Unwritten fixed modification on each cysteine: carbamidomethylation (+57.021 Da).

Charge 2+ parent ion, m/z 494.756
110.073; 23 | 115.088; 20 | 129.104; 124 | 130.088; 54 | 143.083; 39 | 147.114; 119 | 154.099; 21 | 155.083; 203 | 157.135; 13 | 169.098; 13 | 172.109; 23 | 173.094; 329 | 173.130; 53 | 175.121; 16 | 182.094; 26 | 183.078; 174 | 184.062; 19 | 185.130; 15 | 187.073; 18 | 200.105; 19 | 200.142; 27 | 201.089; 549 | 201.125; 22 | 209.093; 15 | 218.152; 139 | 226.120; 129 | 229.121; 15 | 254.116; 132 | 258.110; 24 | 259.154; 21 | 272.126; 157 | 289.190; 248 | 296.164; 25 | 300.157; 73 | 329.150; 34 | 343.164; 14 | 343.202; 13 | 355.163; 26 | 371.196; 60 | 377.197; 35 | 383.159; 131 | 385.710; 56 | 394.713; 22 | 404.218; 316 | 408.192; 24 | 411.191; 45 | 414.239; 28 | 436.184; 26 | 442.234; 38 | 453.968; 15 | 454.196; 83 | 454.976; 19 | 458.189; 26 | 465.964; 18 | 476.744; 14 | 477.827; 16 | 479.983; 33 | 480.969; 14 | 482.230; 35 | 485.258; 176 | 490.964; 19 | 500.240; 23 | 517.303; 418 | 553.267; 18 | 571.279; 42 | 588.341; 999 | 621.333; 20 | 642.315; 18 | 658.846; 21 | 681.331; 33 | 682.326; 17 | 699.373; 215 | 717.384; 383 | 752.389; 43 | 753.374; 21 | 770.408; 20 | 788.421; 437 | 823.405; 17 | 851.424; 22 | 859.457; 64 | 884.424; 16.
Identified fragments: 147.114: y1, 218.152: y2, 289.190: y3, 404.218: y4, 517.303: y5, 259.154: y5++, 588.341: y6, 717.384: y7, 788.421: y8, 394.713: y8++, 859.457: y9, 201.089: b2, 272.126: b3, 129.104: y1-H2O, 130.088: y1-NH3, 200.142: y2-H2O, 201.125: y2-NH3, 699.373: y7-H2O, 770.408: y8-H2O, 385.710: y8-H2O++, 183.078: b2-H2O, 184.062: b2-NH3, 254.116: b3-H2O, 383.159: b4-H2O, 454.196: b5-H2O, 173.094: a2, 115.088: int(AA-CO), 143.083: int(AA), 157.135: int(AL-CO), 185.130: int(AL), 187.073: int(DA), 229.121: int(LD), 258.110: int(DAA), 300.157: int(ALD), 343.164: int(AAEA), 371.196: int(ALDA)
Peptide: Q[Deamidated]AAEALDAAK
Chance of being right: 0.99
Other candidates: none in contention
Modifications: deamidation on Q1
Molecular formula: C41H69N11O17
Monoisotopic mass: 987.4873 Da
Explained intensity: 78%
Bond coverage: 9 of 9
Species: Homo sapiens

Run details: Sample origin: Homo sapiens. Digest: trypsin. Precursor fragmentation: HCD.